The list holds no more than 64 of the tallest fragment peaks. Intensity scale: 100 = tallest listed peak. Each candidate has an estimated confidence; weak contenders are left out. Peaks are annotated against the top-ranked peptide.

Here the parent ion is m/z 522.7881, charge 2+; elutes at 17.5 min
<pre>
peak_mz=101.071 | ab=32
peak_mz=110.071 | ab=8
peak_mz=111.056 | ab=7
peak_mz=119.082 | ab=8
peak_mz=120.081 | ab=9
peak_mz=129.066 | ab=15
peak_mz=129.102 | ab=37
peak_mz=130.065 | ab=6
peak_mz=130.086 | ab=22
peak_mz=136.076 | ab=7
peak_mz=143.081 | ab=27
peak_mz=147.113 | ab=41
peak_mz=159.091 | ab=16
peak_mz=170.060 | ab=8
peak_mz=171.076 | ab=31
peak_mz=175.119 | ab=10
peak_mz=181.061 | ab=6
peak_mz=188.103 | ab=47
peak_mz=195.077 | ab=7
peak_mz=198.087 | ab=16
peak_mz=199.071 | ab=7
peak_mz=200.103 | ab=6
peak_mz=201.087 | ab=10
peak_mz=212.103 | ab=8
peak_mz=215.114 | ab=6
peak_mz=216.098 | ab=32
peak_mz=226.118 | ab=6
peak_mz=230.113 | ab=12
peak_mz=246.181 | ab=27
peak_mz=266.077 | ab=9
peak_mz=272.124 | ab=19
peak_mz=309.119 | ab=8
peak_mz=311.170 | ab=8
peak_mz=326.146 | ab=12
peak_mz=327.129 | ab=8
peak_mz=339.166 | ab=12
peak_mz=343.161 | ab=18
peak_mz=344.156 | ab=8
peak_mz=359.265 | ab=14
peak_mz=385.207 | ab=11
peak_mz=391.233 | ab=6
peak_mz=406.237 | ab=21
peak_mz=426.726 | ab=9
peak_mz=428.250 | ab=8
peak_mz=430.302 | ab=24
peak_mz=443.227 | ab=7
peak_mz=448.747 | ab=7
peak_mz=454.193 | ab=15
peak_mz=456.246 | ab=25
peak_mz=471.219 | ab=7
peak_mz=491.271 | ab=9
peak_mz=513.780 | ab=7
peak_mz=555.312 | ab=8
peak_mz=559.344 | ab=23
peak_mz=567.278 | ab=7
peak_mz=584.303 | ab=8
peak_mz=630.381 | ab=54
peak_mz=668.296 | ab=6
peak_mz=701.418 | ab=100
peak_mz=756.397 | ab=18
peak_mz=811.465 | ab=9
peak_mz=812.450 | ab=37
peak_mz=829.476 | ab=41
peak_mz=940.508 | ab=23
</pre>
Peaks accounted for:
147.113,y1+ +K
246.181,y2+ +V
359.265,y3+ +L
430.302,y4+ +A
559.344,y5+ +E
630.381,y6+ +A
701.418,y7+ +A
829.476,y8+ +Q
216.098,b2+ +NT
344.156,b3+ +Q
129.102,y1-H2O+
130.086,y1-NH3+
811.465,y8-H2O+
812.450,y8-NH3+
406.237,y8-H2O++
198.087,b2-H2O+
199.071,b2-NH3+
326.146,b3-H2O+
327.129,b3-NH3+
668.296,b7-H2O+
188.103,a2+
513.780,precursor-H2O++
143.081,int AA
200.103,int QA
201.087,int AE
212.103,int TQ-H2O
230.113,int TQ
272.124,int AAE
343.161,int AAEA
385.207,int AEAL
101.071,immonium Q
Leading candidate: NTQAAEALVK
Est. probability: 99%
Intensity explained: 68%
Bond coverage: 8 of 9
Protein match: Dystonin (DST, Q03001)
Neutral mass: 1043.562 Da
Order not fixed by the main ion series: N1-T2

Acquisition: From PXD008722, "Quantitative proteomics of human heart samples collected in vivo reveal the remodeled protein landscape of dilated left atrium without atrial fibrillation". Sample species: Homo sapiens. Recorded for this sample: material: right atrium biopsy; clinical group: mitral valve regurgitation; fraction: 7. enzyme=trypsin. Acquisition: HCD on Q Exactive.